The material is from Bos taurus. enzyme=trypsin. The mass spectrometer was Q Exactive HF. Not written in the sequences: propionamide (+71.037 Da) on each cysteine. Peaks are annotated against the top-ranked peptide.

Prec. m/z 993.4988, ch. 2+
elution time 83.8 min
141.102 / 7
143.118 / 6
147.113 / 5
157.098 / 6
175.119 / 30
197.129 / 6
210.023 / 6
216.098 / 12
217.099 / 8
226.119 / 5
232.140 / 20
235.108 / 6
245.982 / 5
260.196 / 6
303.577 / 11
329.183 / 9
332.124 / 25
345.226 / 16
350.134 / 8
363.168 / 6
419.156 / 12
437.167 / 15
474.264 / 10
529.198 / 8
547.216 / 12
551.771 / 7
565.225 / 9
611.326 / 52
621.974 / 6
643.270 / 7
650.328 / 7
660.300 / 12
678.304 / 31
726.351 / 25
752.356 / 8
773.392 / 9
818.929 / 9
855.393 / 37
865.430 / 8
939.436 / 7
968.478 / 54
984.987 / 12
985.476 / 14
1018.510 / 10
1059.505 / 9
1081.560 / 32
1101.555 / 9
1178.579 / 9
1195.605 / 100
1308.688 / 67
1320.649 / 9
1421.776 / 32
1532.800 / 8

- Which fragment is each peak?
  y1 175.119, int SQ 216.098, int SF-H2O 217.099, int SF 235.108, int SQL 329.183, b3-H2O 332.124, y3 345.226, b3 350.134, int FSQ 363.168, b4-H2O 419.156, b4 437.167, y4 474.264, b5-H2O 547.216, b5 565.225, y5 611.326, b6-H2O 660.300, b6 678.304, y6 726.351, y14++ 818.929, y7 855.393, y8 968.478, precursor-NH3++ 984.987, b9 1018.510, y9 1081.560, y10-NH3 1178.579, y10 1195.605, y11 1308.688, y12 1421.776, y13-NH3 1532.800

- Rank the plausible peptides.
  {"DSFSQLINLLEDHEAVR": "99%"}

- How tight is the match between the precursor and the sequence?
  Referenced to the computed m/z of 993.5000, the error is -1.2 ppm.

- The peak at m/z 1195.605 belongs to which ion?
  m/z 1195.605 is due to y10, that is, the last 10 residues (NLLEDHEAVR), charge 1+.

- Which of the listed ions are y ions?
  y1, y3, y4, y5, y6, y7, y8, y9, y10, y11, y12 and y14.